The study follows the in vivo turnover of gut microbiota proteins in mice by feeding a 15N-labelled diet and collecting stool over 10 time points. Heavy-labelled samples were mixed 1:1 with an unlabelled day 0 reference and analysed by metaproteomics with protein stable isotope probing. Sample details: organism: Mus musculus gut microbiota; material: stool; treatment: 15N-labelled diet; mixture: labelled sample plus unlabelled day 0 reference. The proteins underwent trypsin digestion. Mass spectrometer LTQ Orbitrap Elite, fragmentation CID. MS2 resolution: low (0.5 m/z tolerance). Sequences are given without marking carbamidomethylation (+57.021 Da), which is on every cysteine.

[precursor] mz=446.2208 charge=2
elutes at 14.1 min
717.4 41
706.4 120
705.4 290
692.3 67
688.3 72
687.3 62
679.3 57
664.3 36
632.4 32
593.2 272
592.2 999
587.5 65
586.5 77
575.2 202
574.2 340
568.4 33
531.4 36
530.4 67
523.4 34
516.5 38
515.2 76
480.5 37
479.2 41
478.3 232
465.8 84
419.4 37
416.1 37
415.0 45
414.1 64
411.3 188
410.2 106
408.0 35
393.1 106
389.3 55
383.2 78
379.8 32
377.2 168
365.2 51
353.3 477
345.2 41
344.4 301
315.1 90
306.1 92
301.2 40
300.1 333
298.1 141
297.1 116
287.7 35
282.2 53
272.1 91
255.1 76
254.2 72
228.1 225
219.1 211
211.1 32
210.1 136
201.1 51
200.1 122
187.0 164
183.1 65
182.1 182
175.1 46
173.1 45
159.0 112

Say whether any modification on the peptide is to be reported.
No, there is none to report.

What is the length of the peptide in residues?
8 residues long.

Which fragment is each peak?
{"175.1": "y1 +R", "306.1": "y2 +M", "377.2": "y3 +A", "478.3": "y4 +T", "592.2": "y5 +N", "705.4": "y6 +I", "353.3": "y6^2+", "187.0": "b2 +DA", "300.1": "b3 +I", "414.1": "b4 +N", "515.2": "b5 +T", "717.4": "b7 +AM", "687.3": "y6-H2O", "688.3": "y6-NH3", "344.4": "y6-H2O^2+", "282.2": "b3-H2O", "159.0": "a2", "272.1": "a3", "479.2": "y4 iso1", "593.2": "y5 iso1", "706.4": "y6 iso1"}

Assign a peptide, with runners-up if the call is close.
DAINTAMR
Confidence: very high, 99%
Competing matches: -

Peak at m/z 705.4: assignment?
mz=705.4; ion=y6; description=the last 6 residues (INTAMR), charge 1+

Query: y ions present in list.
y1, y2, y3, y4, y5 and y6.